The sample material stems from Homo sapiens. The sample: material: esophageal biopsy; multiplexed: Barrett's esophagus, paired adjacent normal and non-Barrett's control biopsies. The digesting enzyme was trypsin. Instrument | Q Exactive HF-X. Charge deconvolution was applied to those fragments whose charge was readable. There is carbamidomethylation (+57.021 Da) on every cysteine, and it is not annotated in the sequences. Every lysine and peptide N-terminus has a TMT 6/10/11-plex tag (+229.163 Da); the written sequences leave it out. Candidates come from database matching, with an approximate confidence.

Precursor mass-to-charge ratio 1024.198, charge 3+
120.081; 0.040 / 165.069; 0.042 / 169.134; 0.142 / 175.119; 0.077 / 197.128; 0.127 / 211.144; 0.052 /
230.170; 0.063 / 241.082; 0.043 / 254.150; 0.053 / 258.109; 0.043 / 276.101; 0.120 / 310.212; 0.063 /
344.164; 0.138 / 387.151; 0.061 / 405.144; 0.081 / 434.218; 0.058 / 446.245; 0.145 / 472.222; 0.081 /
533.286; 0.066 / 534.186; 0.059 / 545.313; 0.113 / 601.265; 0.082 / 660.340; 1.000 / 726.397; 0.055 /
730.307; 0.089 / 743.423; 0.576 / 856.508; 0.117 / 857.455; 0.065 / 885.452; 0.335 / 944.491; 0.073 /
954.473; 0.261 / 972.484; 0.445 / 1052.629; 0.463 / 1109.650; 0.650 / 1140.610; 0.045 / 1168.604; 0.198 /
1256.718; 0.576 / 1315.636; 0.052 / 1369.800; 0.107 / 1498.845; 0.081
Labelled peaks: [(660.340, "b4"), (1109.650, "y10"), (743.423, "y6"), (1256.718, "y11"), (1052.629, "y9"), (972.484, "b7"), (885.452, "b6"), (954.473, "b7-18"), (1168.604, "b9"), (446.245, "b2"), (169.134, "int(PV-28)"), (344.164, "int(PVM[+15.9949])"), (197.128, "int(PV)"), (276.101, "int(M[+15.9949]Q)"), (856.508, "y7"), (545.313, "b3"), (1369.800, "y12"), (730.307, "int(PVM[+15.9949]QEE)"), (601.265, "int(PVM[+15.9949]QE)"), (405.144, "int(M[+15.9949]QE)"), (1498.845, "y13"), (472.222, "int(PVM[+15.9949]Q)"), (175.119, "y1"), (944.491, "a7"), (533.286, "y4"), (857.455, "a6"), (310.212, "int(PVL)"), (230.170, "intact tag"), (387.151, "int(QEE)"), (534.186, "int(M[+15.9949]QEE)"), (434.218, "y3"), (726.397, "y6-17"), (254.150, "int(GPV)"), (1315.636, "b10"), (211.144, "int(LP)"), (1140.610, "a9"), (258.109, "int(QE)"), (120.081, "imm. F")]
Plausible peptides:
1. TDVDPQSPVM[+15.9949]QEEIFGPVLPIVCVR 98%
PTMs: oxidation on M10
Calculated mass: 3069.5718 Da
Matched intensity: 99%
Protein: Aldehyde dehydrogenase, dimeric NADP-preferring (ALDH3A1, P30838)
Protein positions: 322-346
Taxon: Homo sapiens
Neutral mass: 3069.572 Da
Cleavage: one end was not made by the enzyme